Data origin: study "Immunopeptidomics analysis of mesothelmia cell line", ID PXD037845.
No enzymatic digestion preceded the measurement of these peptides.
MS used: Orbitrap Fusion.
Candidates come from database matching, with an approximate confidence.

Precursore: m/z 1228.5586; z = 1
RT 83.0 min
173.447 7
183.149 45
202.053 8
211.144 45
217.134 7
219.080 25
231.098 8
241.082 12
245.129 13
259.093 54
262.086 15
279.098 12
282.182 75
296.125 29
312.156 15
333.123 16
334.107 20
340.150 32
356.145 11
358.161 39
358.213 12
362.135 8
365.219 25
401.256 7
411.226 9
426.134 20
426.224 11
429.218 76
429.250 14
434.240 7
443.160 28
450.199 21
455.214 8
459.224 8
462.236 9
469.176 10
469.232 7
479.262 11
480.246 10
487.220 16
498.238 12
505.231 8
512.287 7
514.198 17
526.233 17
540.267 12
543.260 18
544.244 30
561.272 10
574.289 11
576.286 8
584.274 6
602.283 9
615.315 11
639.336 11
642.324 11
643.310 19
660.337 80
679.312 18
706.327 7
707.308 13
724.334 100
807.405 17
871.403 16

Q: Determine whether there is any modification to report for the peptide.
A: Yes, as follows: oxidation on M8.

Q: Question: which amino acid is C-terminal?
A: Y (tyrosine).

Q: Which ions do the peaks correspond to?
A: 296.125 is y_2+, 443.160 is y_3+, 514.198 is y_4+, 724.334 is y_6+, 871.403 is y_7+, 259.093 is b_2+, 358.161 is b_3+, 505.231 is b_4+, 602.283 is b_5+, 450.199 is y_4-CH4SO+, 660.337 is y_6-CH4SO+, 707.308 is y_6-NH3+, 807.405 is y_7-CH4SO+, 584.274 is b_5-H2O+, 231.098 is a_2+, 574.289 is a_5+, 282.182 is internal-PLA, 333.123 is internal-AM(ox)N, 358.213 is internal-FPL, 429.218 is internal-PLAM(ox), 429.250 is internal-FPLA, 543.260 is internal-PLAM(ox)N

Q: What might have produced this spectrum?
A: EEVFPLAM(ox)NY
Match probability: 99%

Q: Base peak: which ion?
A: At m/z 724.334: y_6+, corresponding to the last 6 residues (PLAMNY), charge 1+.

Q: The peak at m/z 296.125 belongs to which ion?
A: Identity of m/z 296.125: y_2+ - the last 2 residues (NY), charge 1+.

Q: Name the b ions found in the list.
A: b2, b3, b4 and b5.

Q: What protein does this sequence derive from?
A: G1/S-specific cyclin-D1 (CCND1, P24385), residues 75 to 84; it is shared, with other genes numbering 2.